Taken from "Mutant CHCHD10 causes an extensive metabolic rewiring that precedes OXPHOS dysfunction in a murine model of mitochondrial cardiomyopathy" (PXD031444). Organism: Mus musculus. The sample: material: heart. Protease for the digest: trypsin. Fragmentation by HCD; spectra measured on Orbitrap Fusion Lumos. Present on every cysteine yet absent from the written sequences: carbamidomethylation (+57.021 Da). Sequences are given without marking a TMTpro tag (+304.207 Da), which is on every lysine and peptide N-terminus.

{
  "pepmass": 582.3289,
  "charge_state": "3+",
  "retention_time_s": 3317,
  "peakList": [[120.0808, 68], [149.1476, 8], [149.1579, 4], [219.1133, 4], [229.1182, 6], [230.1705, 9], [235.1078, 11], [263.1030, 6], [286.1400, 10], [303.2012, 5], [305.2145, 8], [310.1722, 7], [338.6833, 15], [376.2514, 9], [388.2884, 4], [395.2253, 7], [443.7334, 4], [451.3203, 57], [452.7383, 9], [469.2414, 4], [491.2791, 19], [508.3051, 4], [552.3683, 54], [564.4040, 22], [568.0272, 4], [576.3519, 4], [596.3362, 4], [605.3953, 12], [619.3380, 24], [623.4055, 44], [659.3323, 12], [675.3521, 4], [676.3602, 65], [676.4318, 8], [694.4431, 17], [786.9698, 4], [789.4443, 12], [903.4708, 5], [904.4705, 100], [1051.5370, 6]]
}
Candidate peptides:
#1 ADQGLDFAATK, 0.99
Chemical formula: C65[13C]14H127N15[15N]4O24; Theoretical neutral mass: 1743.9652 Da; Backbone bonds with an ion: 10 of 10; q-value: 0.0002; From protein: Microtubule-associated protein 2 (Map2, P20357); Residues: 1036-1046; Order taken from the database: none
Peak labels: imm F = 120.0808 | FA internal = 219.1133 | LD internal = 229.1182 | DF-28 internal = 235.1078 | DF internal = 263.1030 | GLD internal = 286.1400 | y3-18^2+ = 303.2012 | cleaved tag = 305.2145 | b1 = 376.2514 | y1 = 451.3203 | b2 = 491.2791 | y2 = 552.3683 | y3-18 = 605.3953 | b3 = 619.3380 | y3 = 623.4055 | b4-17 = 659.3323 | b4 = 676.3602 | y4-18 = 676.4318 | y4 = 694.4431 | b5 = 789.4443 | b6 = 904.4705 | b7 = 1051.5370